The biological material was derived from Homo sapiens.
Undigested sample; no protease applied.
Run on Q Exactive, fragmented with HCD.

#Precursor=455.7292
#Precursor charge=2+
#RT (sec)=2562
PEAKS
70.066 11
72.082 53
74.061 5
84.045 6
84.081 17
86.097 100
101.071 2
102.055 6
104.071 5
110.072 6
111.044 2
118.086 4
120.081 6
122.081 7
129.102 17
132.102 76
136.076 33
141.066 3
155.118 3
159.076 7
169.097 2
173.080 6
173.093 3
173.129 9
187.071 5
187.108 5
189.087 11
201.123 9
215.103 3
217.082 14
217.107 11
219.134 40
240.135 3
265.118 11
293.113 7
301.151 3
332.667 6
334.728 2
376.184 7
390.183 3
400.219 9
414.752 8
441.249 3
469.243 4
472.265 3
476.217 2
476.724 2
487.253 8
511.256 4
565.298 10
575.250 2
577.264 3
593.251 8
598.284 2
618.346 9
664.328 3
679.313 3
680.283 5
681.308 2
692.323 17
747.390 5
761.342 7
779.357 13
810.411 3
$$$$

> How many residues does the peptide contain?
The peptide has 8 residues.

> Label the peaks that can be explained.
ion	m/z
Imm-V	72.082
Imm-E-H2O	84.045
Imm-K-NH3	84.081
Imm-L/I	86.097
Imm-E	102.055
y1	132.102
Imm-Y	136.076
internal-VS-H2O	169.097
internal-VS	187.108
y2-H2O	201.123
internal-DV	215.103
y2	219.134
a2	265.118
b2	293.113
internal-KGD	301.151
b7²⁺	390.183
internal-KGDV	400.219
b5-H2O	575.250
y6	618.346
a6	664.328
b6	692.323
y7	747.390
b7-H2O	761.342
b7	779.357

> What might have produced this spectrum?
  YEKGDVSL | 0.99

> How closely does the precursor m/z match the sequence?
Taking 455.7295 as the calculated m/z, the error equals -0.6 ppm.

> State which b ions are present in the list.
b2, b6 and b7.

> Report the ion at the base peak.
m/z 86.097: Imm-L/I, the immonium ion of leucine or isoleucine.

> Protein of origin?
F-box only protein 46 (FBXO46, Q6PJ61), residues 537 to 544.